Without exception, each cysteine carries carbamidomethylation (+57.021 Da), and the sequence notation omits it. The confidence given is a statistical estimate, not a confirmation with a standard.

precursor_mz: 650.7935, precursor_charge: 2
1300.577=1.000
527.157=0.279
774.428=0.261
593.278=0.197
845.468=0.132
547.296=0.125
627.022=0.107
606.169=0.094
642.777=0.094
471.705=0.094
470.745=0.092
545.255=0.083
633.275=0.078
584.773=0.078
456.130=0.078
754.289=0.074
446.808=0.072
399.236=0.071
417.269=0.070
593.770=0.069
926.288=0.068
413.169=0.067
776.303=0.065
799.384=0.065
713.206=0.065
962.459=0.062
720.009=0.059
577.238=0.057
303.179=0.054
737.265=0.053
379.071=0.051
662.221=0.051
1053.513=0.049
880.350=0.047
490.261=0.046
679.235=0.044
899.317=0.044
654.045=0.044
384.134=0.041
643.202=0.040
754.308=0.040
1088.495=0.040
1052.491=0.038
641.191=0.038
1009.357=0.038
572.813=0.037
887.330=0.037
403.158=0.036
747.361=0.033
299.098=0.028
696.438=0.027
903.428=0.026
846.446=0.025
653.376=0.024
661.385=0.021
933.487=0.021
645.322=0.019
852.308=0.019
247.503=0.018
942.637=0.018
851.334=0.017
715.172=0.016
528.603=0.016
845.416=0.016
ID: DPY(ph)ANLMLQR [near certain, 99%]
Theoretical neutral mass: 1299.5683 Da
Matched intensity: 49%
Backbone bonds with an ion: 7 of 9
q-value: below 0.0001
From protein: Protein PAT1 homolog 1 (PATL1, Q86TB9)
Protein's organism: Homo sapiens
Stretches of unproven order: M7-L8, Q9-R10
Labelled peaks:
precursor 1300.577
b4 527.157
y6 774.428
y9++ 593.278
y7 845.468
y4 547.296
y9-NH3++ 584.773
b6 754.289
y3-NH3 399.236
y2 303.179
b6-NH3 737.265
y8 1088.495
b5 641.191

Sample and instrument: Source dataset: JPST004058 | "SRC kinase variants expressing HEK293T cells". Derived from Homo sapiens. Recorded for this sample: strain: HEK293T; material: cell lysate; extract: TiO2 phosphopeptide enrichment. The protease here was trypsin.